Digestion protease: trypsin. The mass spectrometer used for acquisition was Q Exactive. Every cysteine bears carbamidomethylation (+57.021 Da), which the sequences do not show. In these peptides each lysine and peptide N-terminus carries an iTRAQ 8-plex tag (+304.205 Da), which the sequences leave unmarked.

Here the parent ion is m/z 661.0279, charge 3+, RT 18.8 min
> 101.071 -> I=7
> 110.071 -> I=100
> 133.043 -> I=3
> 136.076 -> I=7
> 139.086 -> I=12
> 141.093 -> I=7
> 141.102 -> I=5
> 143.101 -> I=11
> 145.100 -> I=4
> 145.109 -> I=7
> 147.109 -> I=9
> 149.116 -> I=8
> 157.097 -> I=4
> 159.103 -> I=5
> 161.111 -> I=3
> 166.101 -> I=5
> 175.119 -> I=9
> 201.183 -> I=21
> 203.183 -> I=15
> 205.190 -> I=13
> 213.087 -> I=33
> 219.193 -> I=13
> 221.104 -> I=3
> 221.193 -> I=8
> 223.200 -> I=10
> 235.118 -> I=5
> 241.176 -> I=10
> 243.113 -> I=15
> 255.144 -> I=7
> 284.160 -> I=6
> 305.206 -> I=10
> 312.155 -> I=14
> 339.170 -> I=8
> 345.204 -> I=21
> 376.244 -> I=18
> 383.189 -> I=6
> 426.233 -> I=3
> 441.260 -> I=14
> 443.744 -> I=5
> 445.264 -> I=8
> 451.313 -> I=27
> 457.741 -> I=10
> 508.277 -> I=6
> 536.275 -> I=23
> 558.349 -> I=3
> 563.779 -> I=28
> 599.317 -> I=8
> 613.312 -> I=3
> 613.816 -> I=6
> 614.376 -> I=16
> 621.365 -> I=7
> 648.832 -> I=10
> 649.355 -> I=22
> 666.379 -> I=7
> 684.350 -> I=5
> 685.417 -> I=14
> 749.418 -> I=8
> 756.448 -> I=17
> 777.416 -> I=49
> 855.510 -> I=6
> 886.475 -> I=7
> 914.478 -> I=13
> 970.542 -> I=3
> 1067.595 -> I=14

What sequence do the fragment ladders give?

The precursor is at m/z 661.0279, its charge is 3+, and its neutral mass is 1980.062 Da.

y ladder (C-terminus first), start = water + proton (19.018):
y1 451.313: +432.295 = K(+304.21)
y2 614.376: +163.063 = Y
y3 685.417: +71.041 = A
y4 756.448: +71.031 = A
y5 855.510: +99.062 = V
y6 970.542: +115.032 = D
y7 1067.595: +97.053 = P
Subtract the last y ion from the whole peptide (MH+): 913.47 = a gap of unknown composition

Reading from the N-terminal end, the b series starts at a proton (1.007):
b1 376.244: +375.237 = A with the terminal +304.21
b2 536.275: +160.031 = C(+57.02)
b3 649.355: +113.080 = L/I
b4 777.416: +128.061 = Q
b5 914.478: +137.062 = H

The peptide ACLQHPDVAAYK is the match, with a theoretical mass of 1980.071 Da. The ladders do not distinguish L from I.

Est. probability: 0.99
Annotated peaks:
imm H 110.071
b4 777.416
internal PD 213.087
b7++ 563.779
y1 451.313
b2 536.275
b3 649.355
b1 376.244
y4 756.448
y2 614.376
y3 685.417
internal PDV 312.155
y7 1067.595
b5 914.478
b5++ 457.741
b9++ 648.832
a4 749.418
imm Q 101.071
a3 621.365
imm Y 136.076
a5 886.475
a2 508.277
internal PDVA 383.189
y5 855.510
internal HP 235.118
b10++ 684.350
y6 970.542
b8++ 613.312
imm C(cam) 133.043